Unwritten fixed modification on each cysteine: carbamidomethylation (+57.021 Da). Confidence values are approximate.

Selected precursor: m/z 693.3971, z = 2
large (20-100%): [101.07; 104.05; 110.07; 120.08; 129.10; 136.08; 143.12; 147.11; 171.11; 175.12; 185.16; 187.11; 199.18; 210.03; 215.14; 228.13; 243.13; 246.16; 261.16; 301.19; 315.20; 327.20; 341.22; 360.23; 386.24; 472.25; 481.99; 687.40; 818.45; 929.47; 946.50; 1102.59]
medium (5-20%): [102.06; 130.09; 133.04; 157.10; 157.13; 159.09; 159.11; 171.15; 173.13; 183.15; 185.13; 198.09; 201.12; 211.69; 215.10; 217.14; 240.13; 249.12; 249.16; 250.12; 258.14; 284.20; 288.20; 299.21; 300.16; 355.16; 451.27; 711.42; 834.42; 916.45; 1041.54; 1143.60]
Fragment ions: 147.11 [y1], 315.20 [y3], 386.24 [y4], 687.40 [y7], 818.45 [y8], 946.50 [y9], 1102.59 [y11], 171.11 [b2], 284.20 [b3], 341.22 [b4], 129.10 [y1-H2O], 130.09 [y1-NH3], 201.12 [y2-NH3], 929.47 [y9-NH3], 143.12 [a2], 240.13 [internal APA], 101.07 [imm. Q], 104.05 [imm. M]
Sequence: GLIGVQMSTIAPAK
Match probability: 0.99
Formula: C61H108N16O18S; Calculated monoisotopic mass: 1384.7748 Da; Backbone bonds with an ion: 9 of 13; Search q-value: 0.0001; Neutral mass: 1384.780 Da

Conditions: Recorded for this sample: organism: human gut metagenome; material: feces; clinical group: healthy; extract: protein fraction from sequential DNA/RNA/protein extraction, in-gel tryptic digest. Digestion enzyme: trypsin. Acquired on Q Exactive HF.